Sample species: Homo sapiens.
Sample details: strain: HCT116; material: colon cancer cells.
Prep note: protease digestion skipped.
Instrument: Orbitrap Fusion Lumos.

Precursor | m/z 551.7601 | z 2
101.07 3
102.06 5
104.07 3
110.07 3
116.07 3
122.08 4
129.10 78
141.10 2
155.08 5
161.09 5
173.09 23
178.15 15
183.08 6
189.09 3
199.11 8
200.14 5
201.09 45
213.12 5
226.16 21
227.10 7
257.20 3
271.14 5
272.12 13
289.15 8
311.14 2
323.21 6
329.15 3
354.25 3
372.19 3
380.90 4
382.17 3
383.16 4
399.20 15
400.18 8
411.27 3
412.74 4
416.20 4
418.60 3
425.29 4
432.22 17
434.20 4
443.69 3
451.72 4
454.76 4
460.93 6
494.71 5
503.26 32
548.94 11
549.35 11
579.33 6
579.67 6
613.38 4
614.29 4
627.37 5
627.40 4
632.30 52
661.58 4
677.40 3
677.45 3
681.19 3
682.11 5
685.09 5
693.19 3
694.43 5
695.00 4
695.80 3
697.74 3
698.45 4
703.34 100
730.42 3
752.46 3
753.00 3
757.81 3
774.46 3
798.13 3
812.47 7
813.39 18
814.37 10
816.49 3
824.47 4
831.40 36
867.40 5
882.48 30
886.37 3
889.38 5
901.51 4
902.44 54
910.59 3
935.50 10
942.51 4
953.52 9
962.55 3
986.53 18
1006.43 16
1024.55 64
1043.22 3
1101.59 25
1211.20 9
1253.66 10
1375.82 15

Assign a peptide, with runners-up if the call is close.
AEAQAEAGREA
Probability correct: 0.99
Alternatives: none in contention

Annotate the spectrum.
432.22: y4
503.26: y5
632.30: y6
703.34: y7
831.40: y8
416.20: y8 2+
902.44: y9
451.72: y9 2+
201.09: b2
272.12: b3
400.18: b4
614.29: y6-H2O
813.39: y8-H2O
814.37: y8-NH3
183.08: b2-H2O
382.17: b4-H2O
383.16: b4-NH3
867.40: b9-NH3
434.20: b9-NH3 2+
173.09: a2
372.19: a4
271.14: int. AQA
311.14: int. EAQ-H2O
329.15: int. EAQ
101.07: imm Q
102.06: imm E

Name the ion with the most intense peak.
m/z 703.34 represents y7, namely the last 7 residues (AEAGREA), charge 1+.